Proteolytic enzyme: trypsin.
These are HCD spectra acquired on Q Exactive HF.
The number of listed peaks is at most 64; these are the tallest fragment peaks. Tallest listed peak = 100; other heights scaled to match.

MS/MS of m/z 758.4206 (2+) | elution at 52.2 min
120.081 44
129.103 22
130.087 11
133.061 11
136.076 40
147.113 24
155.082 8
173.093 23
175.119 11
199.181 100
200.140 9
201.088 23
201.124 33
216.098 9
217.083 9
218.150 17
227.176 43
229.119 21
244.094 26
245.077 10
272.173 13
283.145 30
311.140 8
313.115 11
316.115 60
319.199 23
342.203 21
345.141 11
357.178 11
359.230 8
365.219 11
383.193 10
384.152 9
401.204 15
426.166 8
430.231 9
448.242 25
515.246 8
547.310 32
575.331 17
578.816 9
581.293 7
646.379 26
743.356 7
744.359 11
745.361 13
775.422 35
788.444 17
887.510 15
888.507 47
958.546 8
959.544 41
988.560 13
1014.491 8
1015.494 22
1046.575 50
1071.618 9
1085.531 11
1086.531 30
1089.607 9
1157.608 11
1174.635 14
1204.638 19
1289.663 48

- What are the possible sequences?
  ILDQSALEVVETAK
Conf.: 0.99

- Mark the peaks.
  199.18 [a2]; 1046.58 [y10]; 1289.66 [y12]; 888.51 [y8]; 227.18 [b2]; 959.54 [y9]; 775.42 [y7]; 201.12 [y2-NH3]; 547.31 [y5]; 244.09 [int(DQ)]; 646.38 [y6]; 448.24 [y4]; 147.11 [y1]; 319.20 [y3]; 173.09 [int(TA)]; 129.10 [y1-H2O]; 342.20 [b3]; 229.12 [int(LD)]; 218.15 [y2]; 401.20 [int(SALE)]; 1174.64 [y11]; 357.18 [int(LDQ)]; 1157.61 [y11-NH3]; 130.09 [y1-NH3]; 578.82 [y11-H2O^2]; 200.14 [y2-H2O]; 430.23 [y4-H2O]; 216.10 [int(QS)]; 155.08 [int(TA-H2O)]

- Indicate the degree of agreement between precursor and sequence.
  The m/z calculates to 758.4169, so the error is +4.9 ppm.